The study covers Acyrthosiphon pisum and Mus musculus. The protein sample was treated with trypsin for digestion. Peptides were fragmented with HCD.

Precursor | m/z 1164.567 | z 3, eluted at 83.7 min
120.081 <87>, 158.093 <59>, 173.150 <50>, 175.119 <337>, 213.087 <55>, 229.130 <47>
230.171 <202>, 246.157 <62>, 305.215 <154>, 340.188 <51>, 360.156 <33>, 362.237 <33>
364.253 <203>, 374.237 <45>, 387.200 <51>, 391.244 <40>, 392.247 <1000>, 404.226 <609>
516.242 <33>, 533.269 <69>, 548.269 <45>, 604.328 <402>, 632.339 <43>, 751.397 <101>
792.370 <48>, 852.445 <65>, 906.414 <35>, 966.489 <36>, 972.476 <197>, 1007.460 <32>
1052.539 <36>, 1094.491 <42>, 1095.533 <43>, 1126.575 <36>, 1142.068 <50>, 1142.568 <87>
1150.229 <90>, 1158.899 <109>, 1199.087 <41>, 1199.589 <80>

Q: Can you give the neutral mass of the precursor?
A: First m/z − 1.00728, then × 3: 3490.679 Da.

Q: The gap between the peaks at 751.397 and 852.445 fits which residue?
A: gap=101.048; residue=threonine (T); residue mass=101.048

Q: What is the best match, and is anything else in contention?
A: (+304.21)-SPDFTNENPLETRNIAFFSTNC(+57.02)VEGTAR
P(correct): 0.99

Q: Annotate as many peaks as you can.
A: [(392.25, "b1"), (404.23, "y4"), (604.33, "b3"), (175.12, "y1"), (364.25, "a1"), (972.48, "y17^2"), (305.22, "whole tag"), (1158.90, "precursor-NH3^3"), (751.40, "b4"), (1142.57, "y20^2 isotope"), (120.08, "imm F"), (1199.59, "y21^2 isotope"), (533.27, "y5"), (852.45, "b5"), (246.16, "y2"), (158.09, "y1-NH3"), (213.09, "PD internal"), (387.20, "y4-NH3"), (340.19, "PLE internal"), (1142.07, "y20^2"), (792.37, "y7"), (229.13, "y2-NH3"), (632.34, "y6"), (1095.53, "b7"), (1094.49, "y10"), (1199.09, "y21^2"), (1052.54, "b16^2"), (966.49, "b6"), (906.41, "y8"), (360.16, "PDF internal"), (516.24, "y5-NH3"), (1007.46, "y9")]

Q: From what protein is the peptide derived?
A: Sodium/potassium-transporting ATPase subunit alpha-1 (Atp1a1, Q8VDN2, Mus musculus), residues 228 to 255.

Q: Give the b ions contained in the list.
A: b1, b3, b4, b5, b6, b7 and b16.

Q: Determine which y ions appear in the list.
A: y1, y2, y4, y5, y6, y7, y8, y9, y10, y17, y20 and y21.

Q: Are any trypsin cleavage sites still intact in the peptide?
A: The peptide has 1, after R13.